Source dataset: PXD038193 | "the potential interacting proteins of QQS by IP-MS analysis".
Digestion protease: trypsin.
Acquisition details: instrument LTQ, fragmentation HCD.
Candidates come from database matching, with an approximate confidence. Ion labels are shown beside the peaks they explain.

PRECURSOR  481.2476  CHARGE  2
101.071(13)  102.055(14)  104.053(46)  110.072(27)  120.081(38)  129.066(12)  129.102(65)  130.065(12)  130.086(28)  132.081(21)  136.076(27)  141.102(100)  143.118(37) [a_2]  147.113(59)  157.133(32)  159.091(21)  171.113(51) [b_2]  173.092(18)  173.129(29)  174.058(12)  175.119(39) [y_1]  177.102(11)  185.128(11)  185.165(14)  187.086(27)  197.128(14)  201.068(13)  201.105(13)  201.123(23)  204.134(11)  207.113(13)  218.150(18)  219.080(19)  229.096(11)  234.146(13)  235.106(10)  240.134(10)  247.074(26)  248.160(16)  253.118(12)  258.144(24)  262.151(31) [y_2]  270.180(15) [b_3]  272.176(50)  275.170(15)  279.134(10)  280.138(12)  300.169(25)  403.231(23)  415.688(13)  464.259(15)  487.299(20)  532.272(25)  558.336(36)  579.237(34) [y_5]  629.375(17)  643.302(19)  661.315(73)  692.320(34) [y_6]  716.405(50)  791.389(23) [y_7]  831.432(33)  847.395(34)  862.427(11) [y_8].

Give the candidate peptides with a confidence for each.
VAVLSDDSR
Probability: 90%

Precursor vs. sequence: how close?
Calculated m/z: 481.2511; error: -7.2 ppm.